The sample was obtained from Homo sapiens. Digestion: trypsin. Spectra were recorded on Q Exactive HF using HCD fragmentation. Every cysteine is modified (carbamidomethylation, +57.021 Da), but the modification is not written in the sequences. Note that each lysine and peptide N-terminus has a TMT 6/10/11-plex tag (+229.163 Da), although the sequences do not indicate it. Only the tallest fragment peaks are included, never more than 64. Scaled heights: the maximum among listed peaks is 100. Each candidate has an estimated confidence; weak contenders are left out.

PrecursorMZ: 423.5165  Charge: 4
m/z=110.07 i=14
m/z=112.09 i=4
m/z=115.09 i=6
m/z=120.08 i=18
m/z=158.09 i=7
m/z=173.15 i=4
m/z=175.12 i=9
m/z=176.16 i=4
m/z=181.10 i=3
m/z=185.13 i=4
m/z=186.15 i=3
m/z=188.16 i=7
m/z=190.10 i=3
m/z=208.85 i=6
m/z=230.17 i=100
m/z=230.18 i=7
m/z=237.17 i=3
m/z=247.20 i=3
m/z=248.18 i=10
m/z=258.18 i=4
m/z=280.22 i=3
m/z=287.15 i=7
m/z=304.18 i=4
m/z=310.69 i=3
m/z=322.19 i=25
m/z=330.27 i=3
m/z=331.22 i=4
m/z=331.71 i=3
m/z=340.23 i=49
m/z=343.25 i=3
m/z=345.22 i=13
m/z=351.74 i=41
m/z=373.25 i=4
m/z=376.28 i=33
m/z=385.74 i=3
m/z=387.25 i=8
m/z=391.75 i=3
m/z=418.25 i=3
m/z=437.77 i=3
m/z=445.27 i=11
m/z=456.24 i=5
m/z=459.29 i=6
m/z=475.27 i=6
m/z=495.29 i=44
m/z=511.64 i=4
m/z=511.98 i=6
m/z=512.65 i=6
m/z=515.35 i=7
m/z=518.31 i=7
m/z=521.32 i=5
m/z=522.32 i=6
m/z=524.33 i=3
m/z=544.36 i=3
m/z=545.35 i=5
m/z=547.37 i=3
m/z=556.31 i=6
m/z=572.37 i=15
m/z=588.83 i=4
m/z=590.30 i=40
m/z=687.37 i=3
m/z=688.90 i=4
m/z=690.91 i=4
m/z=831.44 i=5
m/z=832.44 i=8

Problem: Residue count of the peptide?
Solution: Its length is 9 residues.

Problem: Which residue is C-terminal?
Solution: It is lysine (K).

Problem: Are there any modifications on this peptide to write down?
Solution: No.

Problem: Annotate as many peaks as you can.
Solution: 376.28 y1, 351.74 y4(2+), 387.25 b3(2+), 437.77 b4(2+), 495.29 b5(2+), 515.35 y2-NH3, 258.18 y2-NH3(2+), 572.37 y3-NH3, 112.09 imm. R-NH3, 230.17 cleaved tag

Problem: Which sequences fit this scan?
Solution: KGETDIGRK
Certainty: good

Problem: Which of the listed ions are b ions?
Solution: b3, b4 and b5.

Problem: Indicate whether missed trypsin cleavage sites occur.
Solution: No cut occurred after K1 and R8, so the count is 2.

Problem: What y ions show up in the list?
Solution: y1 and y4.

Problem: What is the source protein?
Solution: Nuclear factor of activated T-cells, cytoplasmic 1 (NFATC1, O95644), residues 548 to 556 (not unique: other genes encoding it, 3).